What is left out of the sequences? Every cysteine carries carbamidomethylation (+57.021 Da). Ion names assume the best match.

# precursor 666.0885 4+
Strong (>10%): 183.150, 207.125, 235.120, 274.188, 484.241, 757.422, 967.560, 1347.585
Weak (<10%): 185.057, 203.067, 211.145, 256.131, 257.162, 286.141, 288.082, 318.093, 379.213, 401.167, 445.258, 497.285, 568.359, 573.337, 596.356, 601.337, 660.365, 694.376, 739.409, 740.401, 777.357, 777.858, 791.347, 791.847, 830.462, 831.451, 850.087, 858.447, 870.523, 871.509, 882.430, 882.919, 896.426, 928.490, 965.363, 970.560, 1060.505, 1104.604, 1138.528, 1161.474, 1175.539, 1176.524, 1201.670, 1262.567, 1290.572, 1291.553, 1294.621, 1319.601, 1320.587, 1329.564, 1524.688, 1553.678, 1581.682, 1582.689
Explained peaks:
274.19  y2
573.34  y5
660.37  y6
757.42  y7
379.21  y7^2
967.56  y9
1104.60  y10
1201.67  y11
601.34  y11^2
850.09  y24^3
286.14  b3
401.17  b4
896.43  b17^2
257.16  y2-17
739.41  y7-18
740.40  y7-17
183.15  internal PL-28
185.06  internal DS-18
203.07  internal DS
207.13  internal PH-28
211.15  internal PL
235.12  internal PH
256.13  internal PSA
288.08  internal GDD
318.09  internal DDS
445.26  internal PHPL
484.24  internal PSALD
Candidate: LGDDSDFDGRPVSVPHPLPSALDVR (confidence 99%)
Molecular formula: C116H181N33O39
Explained intensity: 75%
Cleavages seen: 11 of 24
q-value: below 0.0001
Source protein: Acetyl-coA carboxylase (BN1205_071180, V4YZX5)
Organism: Toxoplasma gondii
Observed mass: 2660.325 Da
Order not fixed by the main ion series: G2-D3, S5-V14, A21-D23, V24-R25

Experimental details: Source organism: Toxoplasma gondii RH. Conditions of this sample: strain: RH; material: tachyzoites (purified from human foreskin fibroblasts); treatment: biotin 160 µM; time: 18 h; medium: D10 medium on human foreskin fibroblasts; extract: streptavidin pull-down of biotinylated proteins, on-bead trypsin digest. The peptides come from proteins digested with trypsin. What were the spectra measured on? Q Exactive.